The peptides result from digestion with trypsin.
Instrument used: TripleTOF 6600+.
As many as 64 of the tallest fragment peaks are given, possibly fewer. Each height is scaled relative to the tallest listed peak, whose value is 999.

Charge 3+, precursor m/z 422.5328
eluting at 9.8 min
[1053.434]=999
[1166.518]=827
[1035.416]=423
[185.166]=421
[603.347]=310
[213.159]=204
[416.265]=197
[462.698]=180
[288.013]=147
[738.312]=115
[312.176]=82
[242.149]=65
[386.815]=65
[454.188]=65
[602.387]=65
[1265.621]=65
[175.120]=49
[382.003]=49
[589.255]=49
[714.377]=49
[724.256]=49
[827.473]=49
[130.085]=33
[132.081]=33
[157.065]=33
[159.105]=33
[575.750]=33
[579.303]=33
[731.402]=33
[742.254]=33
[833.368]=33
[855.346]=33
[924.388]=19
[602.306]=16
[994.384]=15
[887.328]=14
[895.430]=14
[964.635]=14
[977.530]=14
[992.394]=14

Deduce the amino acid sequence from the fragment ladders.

The precursor at m/z 422.5328, charge 3+, has a neutral mass of 1264.577 Da.

We read the y series from the C-terminus, starting from water plus a proton (19.018):
y1 175.120: +156.102 = R
y2 312.176: +137.056 = H
y(n) 738.312: +426.136 = an unassigned stretch
y(n) 924.388: +186.076 = W
y(n) 1053.434: +129.046 = E
y(n) 1166.518: +113.084 = L/I
How far from the last y ion to MH+? 99.07 = V

Combined: VLEW[gap 426.136]HR. These steps give only the mass of each gap. L stands for leucine or isoleucine, which have the same mass.

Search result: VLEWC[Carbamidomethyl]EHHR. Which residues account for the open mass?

C[Carbamidomethyl]EH accounts for the 426.136 gap (calc. 426.132).
Its calculated mass is 1264.577 Da, and the precursor gives 1264.577.

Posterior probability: 0.99
Fragment annotation:
m/z 175.12: y1
m/z 312.18: y2
m/z 738.31: y5
m/z 924.39: y6
m/z 462.70: y6(2+)
m/z 1053.43: y7
m/z 1166.52: y8
m/z 213.16: b2
m/z 454.19: y6-NH3(2+)
m/z 1035.42: y7-H2O
m/z 185.17: a2